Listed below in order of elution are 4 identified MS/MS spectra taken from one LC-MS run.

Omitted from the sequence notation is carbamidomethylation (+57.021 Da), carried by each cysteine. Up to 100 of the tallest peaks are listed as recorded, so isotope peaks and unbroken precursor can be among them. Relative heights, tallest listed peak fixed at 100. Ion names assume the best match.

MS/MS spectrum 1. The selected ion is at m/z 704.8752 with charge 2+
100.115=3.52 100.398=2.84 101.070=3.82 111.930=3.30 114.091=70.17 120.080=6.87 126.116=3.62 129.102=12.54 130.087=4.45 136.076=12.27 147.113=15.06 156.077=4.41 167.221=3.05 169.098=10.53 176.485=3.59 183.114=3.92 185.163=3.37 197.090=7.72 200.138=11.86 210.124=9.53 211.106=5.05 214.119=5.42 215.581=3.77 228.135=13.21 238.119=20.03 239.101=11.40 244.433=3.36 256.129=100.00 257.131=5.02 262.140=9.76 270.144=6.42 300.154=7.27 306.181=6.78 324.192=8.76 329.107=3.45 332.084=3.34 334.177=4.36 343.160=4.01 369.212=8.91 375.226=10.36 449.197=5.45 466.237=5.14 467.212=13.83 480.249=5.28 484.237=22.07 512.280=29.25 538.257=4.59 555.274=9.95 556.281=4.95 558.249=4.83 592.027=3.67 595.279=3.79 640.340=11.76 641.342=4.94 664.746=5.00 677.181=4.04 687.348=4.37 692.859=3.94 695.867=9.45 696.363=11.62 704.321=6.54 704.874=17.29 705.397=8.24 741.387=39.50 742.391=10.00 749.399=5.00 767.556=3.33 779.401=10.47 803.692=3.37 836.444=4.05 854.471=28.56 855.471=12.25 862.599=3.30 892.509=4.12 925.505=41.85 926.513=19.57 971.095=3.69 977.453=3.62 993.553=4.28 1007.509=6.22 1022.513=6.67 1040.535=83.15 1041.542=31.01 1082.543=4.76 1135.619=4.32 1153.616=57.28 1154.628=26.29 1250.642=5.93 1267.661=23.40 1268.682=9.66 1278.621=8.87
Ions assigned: 147.113 y1+, 262.140 y2+, 375.226 y3+, 512.280 y4+, 640.340 y5+, 741.387 y6+, 854.471 y7+, 925.505 y8+, 1040.535 y9+, 1153.616 y10+, 1267.661 y11+, 256.129 b2+, 369.212 b3+, 484.237 b4+, 555.274 b5+, 129.102 y1-H2O+, 130.087 y1-NH3+, 1250.642 y11-NH3+, 238.119 b2-H2O+, 239.101 b2-NH3+, 467.212 b4-NH3+, 114.091 a1+, 228.135 a2+, 695.867 precursor-H2O++, 696.363 precursor-NH3++, 704.874 precursor++, 300.154 internal-LDA, 343.160 internal-NLD, 101.070 imm Q, 257.131 b2+ 13C, 556.281 b5+ 13C, 641.342 y5+ 13C, 742.391 y6+ 13C, 855.471 y7+ 13C, 926.513 y8+ 13C, 1041.542 y9+ 13C, 1154.628 y10+ 13C
Match: (+42.01)-VNLDALTQHLDK
Certainty: firm, 99%
Cleavages seen: 11 of 11
Protein: sn-1-specific diacylglycerol lipase ABHD11 (ABHD11, Q8NFV4)
Protein's organism: Homo sapiens

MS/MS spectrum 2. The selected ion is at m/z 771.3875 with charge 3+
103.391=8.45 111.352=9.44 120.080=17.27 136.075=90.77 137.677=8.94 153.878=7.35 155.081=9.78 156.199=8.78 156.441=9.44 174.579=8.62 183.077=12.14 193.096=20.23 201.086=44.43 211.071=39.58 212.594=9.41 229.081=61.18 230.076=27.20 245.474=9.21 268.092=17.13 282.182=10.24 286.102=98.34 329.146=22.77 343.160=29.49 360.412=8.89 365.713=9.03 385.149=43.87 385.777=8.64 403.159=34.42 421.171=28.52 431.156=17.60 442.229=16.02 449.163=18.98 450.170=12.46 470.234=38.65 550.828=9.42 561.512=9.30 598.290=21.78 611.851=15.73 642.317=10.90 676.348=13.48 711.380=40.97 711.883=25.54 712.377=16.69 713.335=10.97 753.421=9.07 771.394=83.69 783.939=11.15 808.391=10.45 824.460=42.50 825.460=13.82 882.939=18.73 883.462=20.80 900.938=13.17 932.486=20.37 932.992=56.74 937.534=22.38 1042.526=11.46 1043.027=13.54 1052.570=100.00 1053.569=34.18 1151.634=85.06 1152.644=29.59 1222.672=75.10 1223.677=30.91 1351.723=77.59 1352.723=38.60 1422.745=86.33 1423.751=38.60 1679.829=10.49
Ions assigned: 470.234 y4+, 598.290 y5+, 711.380 y6+, 824.460 y7+, 937.534 y8+, 1052.570 y9+, 1151.634 y10+, 1222.672 y11+, 611.851 y11++, 1351.723 y12+, 676.348 y12++, 1422.745 y13+, 882.939 y16++, 932.486 y17++, 1042.526 y19++, 229.081 b2+, 286.102 b3+, 449.163 b4+, 211.071 b2-H2O+, 268.092 b3-H2O+, 431.156 b4-H2O+, 201.086 a2+, 421.171 a4+, 230.076 internal-DN, 329.146 internal-VDN, 343.160 internal-DNL, 442.229 internal-VDNL, 136.075 imm Y, 712.377 y6+ 13C, 825.460 y7+ 13C, 1043.027 y19++ 13C, 1053.569 y9+ 13C, 1152.644 y10+ 13C, 1223.677 y11+ 13C, 1352.723 y12+ 13C, 1423.751 y13+ 13C
Match: (+42.01)-ADGYVDNLAEAVDLLLQHADK
Certainty: firm, 99%
Cleavages seen: 14 of 20
Protein: Phospholysine phosphohistidine inorganic pyrophosphate phosphatase (LHPP, Q9H008)
Protein's organism: Homo sapiens

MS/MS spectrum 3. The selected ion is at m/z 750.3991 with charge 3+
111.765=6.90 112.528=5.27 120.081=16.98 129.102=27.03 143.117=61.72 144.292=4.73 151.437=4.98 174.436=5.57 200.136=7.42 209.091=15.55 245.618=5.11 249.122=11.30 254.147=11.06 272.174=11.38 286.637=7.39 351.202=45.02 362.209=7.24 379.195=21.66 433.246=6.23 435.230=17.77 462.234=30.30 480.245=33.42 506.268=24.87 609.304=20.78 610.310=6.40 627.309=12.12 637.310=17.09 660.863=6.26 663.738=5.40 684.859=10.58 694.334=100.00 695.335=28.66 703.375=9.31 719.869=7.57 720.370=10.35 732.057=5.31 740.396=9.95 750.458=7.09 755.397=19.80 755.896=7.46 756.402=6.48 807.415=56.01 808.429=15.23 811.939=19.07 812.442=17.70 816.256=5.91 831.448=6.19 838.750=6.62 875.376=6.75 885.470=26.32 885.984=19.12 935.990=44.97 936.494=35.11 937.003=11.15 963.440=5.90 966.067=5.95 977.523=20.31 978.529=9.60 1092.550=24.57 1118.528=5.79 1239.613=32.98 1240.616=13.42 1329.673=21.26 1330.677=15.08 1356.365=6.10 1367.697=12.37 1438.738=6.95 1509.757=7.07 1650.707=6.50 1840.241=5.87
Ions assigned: 272.174 y2+, 435.230 y3+, 506.268 y4+, 637.310 y5+, 694.334 y6+, 807.415 y7+, 977.523 y9+, 1092.550 y10+, 1239.613 y11+, 1367.697 y12+, 1438.738 y13+, 719.869 y13++, 1509.757 y14+, 755.397 y14++, 811.939 y15++, 885.470 y16++, 935.990 y17++, 209.091 b2+, 379.195 b4+, 480.245 b5+, 627.309 b6+, 740.396 b7+, 1329.673 b13+, 462.234 b5-H2O+, 609.304 b6-H2O+, 351.202 a4+, 200.136 internal-AK, 249.122 internal-TF, 362.209 internal-ITF, 433.246 internal-TFIA, 120.081 imm F, 610.310 b6-H2O+ 13C, 695.335 y6+ 13C, 720.370 y13++ 13C, 755.896 y14++ 13C, 756.402 y14++ 13C2, 812.442 y15++ 13C, 936.494 y17++ 13C, 937.003 y17++ 13C2, 978.529 y9+ 13C, 1240.616 y11+ 13C, 1330.677 b13+ 13C
Match: (-17.03)-QPGITFIAAKFDGILGMAYPR
Certainty: firm, 99%
Cleavages seen: 17 of 20
Protein: Cathepsin D (CTSD, P07339)
Protein's organism: Homo sapiens

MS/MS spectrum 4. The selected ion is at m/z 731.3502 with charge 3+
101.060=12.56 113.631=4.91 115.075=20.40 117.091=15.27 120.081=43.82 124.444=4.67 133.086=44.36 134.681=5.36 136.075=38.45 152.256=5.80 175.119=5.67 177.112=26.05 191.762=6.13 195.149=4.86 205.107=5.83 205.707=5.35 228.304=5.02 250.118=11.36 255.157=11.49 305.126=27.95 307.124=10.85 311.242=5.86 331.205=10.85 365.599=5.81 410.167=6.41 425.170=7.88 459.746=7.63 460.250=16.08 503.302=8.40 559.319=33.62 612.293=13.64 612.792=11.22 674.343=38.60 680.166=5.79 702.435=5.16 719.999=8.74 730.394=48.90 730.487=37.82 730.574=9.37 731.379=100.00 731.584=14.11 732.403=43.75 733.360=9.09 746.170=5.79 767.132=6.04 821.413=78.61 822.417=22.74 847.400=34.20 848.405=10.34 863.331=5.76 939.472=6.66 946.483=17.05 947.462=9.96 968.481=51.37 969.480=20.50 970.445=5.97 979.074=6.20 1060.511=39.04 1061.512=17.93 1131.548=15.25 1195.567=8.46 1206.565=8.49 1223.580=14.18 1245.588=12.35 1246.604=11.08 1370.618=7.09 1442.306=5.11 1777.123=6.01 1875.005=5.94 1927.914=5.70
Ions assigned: 175.119 y1+, 331.205 y3+, 460.250 y4+, 559.319 y5+, 674.343 y6+, 821.413 y7+, 968.481 y8+, 1131.548 y9+, 1245.588 y10+, 733.360 b6+, 847.400 b8+, 946.483 b9+, 1060.511 b10+, 1223.580 b11+, 612.293 b11++, 1206.565 b11-NH3+, 410.167 internal-FFD, 120.081 imm F, 136.075 imm Y, 612.792 b11++ 13C, 822.417 y7+ 13C, 848.405 b8+ 13C, 969.480 y8+ 13C, 1061.512 b10+ 13C
Match: AREQTFGGVNYFFDVEVGR via the M+1 peak
Certainty: good, 90%
Cleavages seen: 11 of 18
Protein: Cystatin-S (CST4, P01036)
Protein's organism: Homo sapiens

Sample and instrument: Sample source (organism): Homo sapiens. Digestion: trypsin. Precursors were fragmented using HCD.